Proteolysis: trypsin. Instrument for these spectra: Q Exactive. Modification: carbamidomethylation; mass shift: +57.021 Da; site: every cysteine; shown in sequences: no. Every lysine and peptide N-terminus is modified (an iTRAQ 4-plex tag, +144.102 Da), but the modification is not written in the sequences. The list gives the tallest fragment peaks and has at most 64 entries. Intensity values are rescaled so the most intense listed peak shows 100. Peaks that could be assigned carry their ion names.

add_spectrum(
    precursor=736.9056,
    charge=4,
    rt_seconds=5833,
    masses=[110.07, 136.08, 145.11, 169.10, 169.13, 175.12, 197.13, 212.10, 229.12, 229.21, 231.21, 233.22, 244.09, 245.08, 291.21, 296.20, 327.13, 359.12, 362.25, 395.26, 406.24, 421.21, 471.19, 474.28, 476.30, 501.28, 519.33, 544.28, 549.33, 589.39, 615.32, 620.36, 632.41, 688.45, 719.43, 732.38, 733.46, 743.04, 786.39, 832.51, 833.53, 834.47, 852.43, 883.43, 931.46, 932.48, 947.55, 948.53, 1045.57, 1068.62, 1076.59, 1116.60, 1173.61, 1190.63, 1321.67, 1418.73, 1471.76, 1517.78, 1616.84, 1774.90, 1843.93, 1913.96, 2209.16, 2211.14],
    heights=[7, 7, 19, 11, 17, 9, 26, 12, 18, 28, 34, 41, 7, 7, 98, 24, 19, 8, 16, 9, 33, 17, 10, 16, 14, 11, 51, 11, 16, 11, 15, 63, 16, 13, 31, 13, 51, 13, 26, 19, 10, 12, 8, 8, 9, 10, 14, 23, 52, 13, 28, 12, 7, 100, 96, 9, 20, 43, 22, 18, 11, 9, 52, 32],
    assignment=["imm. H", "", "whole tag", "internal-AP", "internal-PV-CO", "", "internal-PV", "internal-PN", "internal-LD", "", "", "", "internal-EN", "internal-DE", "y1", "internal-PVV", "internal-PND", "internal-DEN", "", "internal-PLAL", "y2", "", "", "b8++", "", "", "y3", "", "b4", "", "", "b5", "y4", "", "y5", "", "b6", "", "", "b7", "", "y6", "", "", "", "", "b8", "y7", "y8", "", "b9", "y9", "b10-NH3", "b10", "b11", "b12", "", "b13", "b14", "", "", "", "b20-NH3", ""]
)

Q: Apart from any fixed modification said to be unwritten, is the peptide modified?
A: Modifications to report: none.

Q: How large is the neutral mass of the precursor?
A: 2943.593 Da, where the mass equals 4 times (m/z − 1.00728).

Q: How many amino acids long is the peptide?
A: Length: 25 residues.

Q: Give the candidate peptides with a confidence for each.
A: HGPLALVDENMPVVVIAPNDSLLDK
Assignment confidence: almost certain

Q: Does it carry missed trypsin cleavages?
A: Count: 0.

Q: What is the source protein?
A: Glutamine--fructose-6-phosphate aminotransferase [isomerizing] (glmS, Q5F584), residues 508 to 532.